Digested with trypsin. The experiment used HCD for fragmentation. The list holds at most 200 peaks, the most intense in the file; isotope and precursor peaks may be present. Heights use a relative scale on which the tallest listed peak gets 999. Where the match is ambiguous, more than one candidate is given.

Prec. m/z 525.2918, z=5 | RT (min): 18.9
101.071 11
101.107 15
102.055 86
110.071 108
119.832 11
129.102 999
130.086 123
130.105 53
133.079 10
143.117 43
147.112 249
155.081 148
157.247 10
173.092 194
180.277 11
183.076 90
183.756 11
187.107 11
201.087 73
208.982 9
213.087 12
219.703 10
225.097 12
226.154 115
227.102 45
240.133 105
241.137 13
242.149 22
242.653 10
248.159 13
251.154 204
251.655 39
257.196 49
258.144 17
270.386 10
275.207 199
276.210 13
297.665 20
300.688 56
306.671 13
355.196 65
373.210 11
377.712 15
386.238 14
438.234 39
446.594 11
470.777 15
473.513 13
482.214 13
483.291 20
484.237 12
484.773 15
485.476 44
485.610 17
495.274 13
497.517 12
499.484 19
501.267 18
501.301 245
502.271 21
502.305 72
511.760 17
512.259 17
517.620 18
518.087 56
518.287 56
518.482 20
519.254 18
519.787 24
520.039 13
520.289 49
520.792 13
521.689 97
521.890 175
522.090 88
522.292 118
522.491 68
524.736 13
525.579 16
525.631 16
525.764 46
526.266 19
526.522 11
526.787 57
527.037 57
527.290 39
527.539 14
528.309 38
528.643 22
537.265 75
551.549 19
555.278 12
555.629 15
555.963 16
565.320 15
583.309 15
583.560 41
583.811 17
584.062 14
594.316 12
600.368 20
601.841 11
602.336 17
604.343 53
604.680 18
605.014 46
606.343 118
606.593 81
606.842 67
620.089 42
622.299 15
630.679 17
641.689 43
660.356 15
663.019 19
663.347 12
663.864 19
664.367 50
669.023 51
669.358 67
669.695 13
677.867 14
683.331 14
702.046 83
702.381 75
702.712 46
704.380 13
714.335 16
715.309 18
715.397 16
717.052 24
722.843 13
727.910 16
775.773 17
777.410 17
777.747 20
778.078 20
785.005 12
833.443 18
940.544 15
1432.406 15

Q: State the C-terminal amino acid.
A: K (lysine).

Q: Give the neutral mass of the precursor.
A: It is 2621.423 Da, since (m/z − 1.00728) × 5 gives that value.

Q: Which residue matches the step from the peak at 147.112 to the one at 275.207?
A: The spacing comes out at 128.095. That corresponds to lysine (K), residue mass 128.095.

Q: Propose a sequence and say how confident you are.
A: EAPKEEKVEKKEEKPKDVPEKK [0.99]

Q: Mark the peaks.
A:
147.112: y1+
275.207: y2+
501.301: y4+
251.154: y4++
600.368: y5+
300.688: y5++
715.397: y6+
940.544: y8+
470.777: y8++
663.864: y11++
727.910: y12++
485.610: y12+++
528.309: y13+++
604.343: y15+++
775.773: y19+++
499.484: y21^5
201.087: b2+
555.278: b5+
129.102: y1-H2O+
130.086: y1-NH3+
257.196: y2-H2O+
386.238: y3-H2O+
483.291: y4-H2O+
242.149: y4-H2O++
183.076: b2-H2O+
537.265: b5-H2O+
511.760: b9-H2O++
704.380: b12-H2O++
833.443: b14-NH3++
102.055: a1+
173.092: a2+
521.689: parent-H2O^5
521.890: parent-NH3^5
355.196: internal-PKE
484.237: internal-PKEE
101.107: Imm-K
130.105: y1-H2O+ isotope
242.653: y4-H2O++ isotope
251.655: y4++ isotope
276.210: y2+ isotope
502.305: y4+ isotope
512.259: b9-H2O++ isotope
522.090: parent-NH3^5 isotope
522.292: parent-NH3^5 2nd isotope
522.491: parent-NH3^5 3rd isotope
528.643: y13+++ isotope
604.680: y15+++ isotope